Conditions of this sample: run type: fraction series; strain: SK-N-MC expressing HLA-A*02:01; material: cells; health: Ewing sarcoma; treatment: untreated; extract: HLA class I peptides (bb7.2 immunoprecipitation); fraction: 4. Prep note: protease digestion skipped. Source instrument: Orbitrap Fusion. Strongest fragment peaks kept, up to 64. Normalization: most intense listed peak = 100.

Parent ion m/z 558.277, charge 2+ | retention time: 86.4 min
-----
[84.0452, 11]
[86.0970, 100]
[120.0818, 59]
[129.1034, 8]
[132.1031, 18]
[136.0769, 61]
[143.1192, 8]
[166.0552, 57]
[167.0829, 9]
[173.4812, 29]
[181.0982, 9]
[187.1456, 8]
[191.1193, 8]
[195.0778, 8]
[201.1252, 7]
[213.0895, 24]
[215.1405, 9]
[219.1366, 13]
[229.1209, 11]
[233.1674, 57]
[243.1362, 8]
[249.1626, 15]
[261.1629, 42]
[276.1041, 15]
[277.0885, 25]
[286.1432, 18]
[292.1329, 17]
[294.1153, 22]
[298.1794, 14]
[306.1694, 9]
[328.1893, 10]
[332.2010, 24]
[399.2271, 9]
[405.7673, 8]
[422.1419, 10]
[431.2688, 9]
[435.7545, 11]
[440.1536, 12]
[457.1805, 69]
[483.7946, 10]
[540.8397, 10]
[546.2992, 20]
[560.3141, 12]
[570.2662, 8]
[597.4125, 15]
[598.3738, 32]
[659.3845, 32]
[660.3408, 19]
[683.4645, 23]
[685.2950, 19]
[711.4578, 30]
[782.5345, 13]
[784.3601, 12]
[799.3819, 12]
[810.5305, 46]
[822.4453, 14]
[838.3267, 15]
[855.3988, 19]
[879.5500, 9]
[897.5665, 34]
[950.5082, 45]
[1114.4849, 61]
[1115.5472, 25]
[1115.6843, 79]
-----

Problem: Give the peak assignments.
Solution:
166.0552 → y1
294.1153 → y2
457.1805 → y3
570.2662 → y4
685.2950 → y5
784.3601 → y6
855.3988 → y7
261.1629 → b2
332.2010 → b3
431.2688 → b4
546.2992 → b5
659.3845 → b6
822.4453 → b7
950.5082 → b8
276.1041 → y2-H2O
277.0885 → y2-NH3
440.1536 → y3-NH3
233.1674 → a2
201.1252 → internal DI-CO
229.1209 → internal DI
286.1432 → internal AVD
292.1329 → internal YQ
328.1893 → internal VDI
399.2271 → internal LAVD
84.0452 → immonium Q-NH3
86.0970 → immonium L/I
120.0818 → immonium F
136.0769 → immonium Y

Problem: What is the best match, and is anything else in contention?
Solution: FLAVDIYQM(+15.99) - 99%

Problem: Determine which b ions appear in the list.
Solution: b2, b3, b4, b5, b6, b7 and b8.